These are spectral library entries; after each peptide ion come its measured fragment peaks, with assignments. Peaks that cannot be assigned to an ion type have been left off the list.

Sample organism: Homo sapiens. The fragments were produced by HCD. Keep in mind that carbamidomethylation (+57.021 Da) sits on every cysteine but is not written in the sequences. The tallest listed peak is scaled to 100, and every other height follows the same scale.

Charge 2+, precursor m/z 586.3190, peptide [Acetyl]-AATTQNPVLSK
	114.056 11 <b1>
	129.102 27 <y1-18>
	130.086 22 <y1-17>
	145.097 18 <internal AT-28>
	147.113 28 <y1>
	155.082 10 <internal AT-18>
	157.097 7 <a2>
	169.134 10 <internal PV-28>
	173.092 10 <internal AT>
	175.107 8 <internal TT-28>
	185.092 91 <b2>
	197.129 13 <internal PV>
	203.103 8 <internal TT>
	212.103 12 <internal NP>
	216.135 13 <y2-18>
	230.113 23 <internal TQ>
	234.145 87 <y2>
	243.109 9 <internal QN>
	258.145 10 <a3>
	268.129 46 <b3-18>
	286.140 29 <b3>
	311.172 19 <internal NPV>
	344.156 10 <internal TQN>
	347.229 63 <y3>
	369.177 49 <b4-18>
	424.255 9 <internal NPVL>
	434.748 9 <y8-18^2+>
	446.298 8 <y4>
	494.276 7 <y9^2+>
	520.791 15 <y10-18^2+>
	543.350 98 <y5>
	577.310 13 <precursor-18^2+>
	611.279 14 <b6-18>
	629.286 16 <b6>
	657.393 84 <y6>
	767.442 8 <y7-18>
	768.424 35 <y7-17>
	785.451 61 <y7>
	886.500 100 <y8>
	987.549 33 <y9>
Assignment confidence: secure

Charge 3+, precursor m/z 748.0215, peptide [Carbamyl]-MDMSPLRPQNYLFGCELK
	101.071 6 <imm(Q)>
	104.053 71 <imm(M)>
	120.081 55 <imm(F)>
	129.103 27 <y1-18>
	130.087 14 <y1-17>
	136.076 31 <imm(Y)>
	147.059 35 <a1>
	147.113 27 <y1>
	175.054 49 <b1>
	219.080 19 <internal MS>
	243.135 7 <internal EL>
	247.075 32 <internal DM>
	260.197 24 <y2>
	290.081 64 <b2>
	334.108 12 <internal DMS>
	347.102 7 <internal GCE>
	367.246 7 <internal PLR>
	371.229 7 <y3-18>
	421.122 13 <b3>
	606.292 25 <y5>
	706.402 6 <internal PLRPQN>
	753.360 36 <y6>
	762.886 11 <y12^2+>
	866.446 17 <y7>
	867.954 100 <y14^2+>
	902.962 7 <y15-17^2+>
	911.470 88 <y15^2+>
	976.991 26 <y16^2+>
	1034.505 42 <y17^2+>
	1368.661 11 <y11>
Assignment confidence: secure

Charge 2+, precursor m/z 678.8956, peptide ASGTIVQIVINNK
	129.102 100 <y1-18>
	159.076 9 <b2>
	261.155 9 <y2>
	299.134 37 <b4-18>
	317.147 18 <b4>
	341.219 19 <internal IVQ>
	358.173 9 <y3-17>
	375.196 37 <y3>
	412.218 20 <b5-18>
	488.282 38 <y4>
	511.287 8 <b6-18>
	587.351 31 <y5>
	657.352 7 <b7>
	700.442 34 <y6>
	811.460 22 <y7-17>
	828.493 47 <y7>
	927.558 73 <y8>
	1040.646 25 <y9>
Assignment confidence: secure

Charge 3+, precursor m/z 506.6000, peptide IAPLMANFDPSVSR
	120.082 29 <imm(F)>
	157.099 3 <internal PS-28>
	157.135 7 <a2>
	167.084 1 <internal PS-18>
	175.120 3 <y1>
	183.151 11 <internal PL-28>
	185.094 2 <internal PS>
	185.129 5 <b2>
	186.089 2 <internal AN>
	211.147 13 <internal PL>
	234.126 3 <internal NF-28>
	262.121 2 <internal NF>
	262.151 1 <y2>
	263.105 6 <internal FD>
	273.158 26 <y5^2+>
	282.183 2 <b3>
	342.189 10 <internal PLM>
	361.222 6 <y3>
	395.269 3 <b4>
	413.228 7 <internal APLM>
	448.253 16 <y4>
	526.310 6 <b5>
	545.310 100 <y5>
	660.338 6 <y6>
	1123.534 2 <y10>
Assignment confidence: secure

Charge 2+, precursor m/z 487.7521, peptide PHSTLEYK
	110.072 30 <imm(H)>
	129.103 30 <y1-18>
	130.087 20 <y1-17>
	136.076 28 <imm(Y)>
	147.113 31 <y1>
	207.124 21 <a2>
	225.099 8 <internal HS>
	235.119 100 <b2>
	243.133 5 <internal LE>
	292.165 8 <y2-18>
	310.176 72 <y2>
	322.152 5 <b3>
	405.189 4 <b4-18>
	421.212 13 <y3-18>
	423.199 4 <b4>
	430.219 21 <y7-18^2+>
	431.214 12 <internal STLE>
	478.745 17 <precursor-18^2+>
	536.282 6 <b5>
	552.308 5 <y4>
	637.328 5 <a6>
	647.313 10 <b6-18>
	653.351 12 <y5>
	665.326 18 <b6>
	722.374 8 <y6-18>
	740.383 79 <y6>
	828.392 4 <b7>
	859.437 6 <y7-18>
	877.443 24 <y7>
Assignment confidence: secure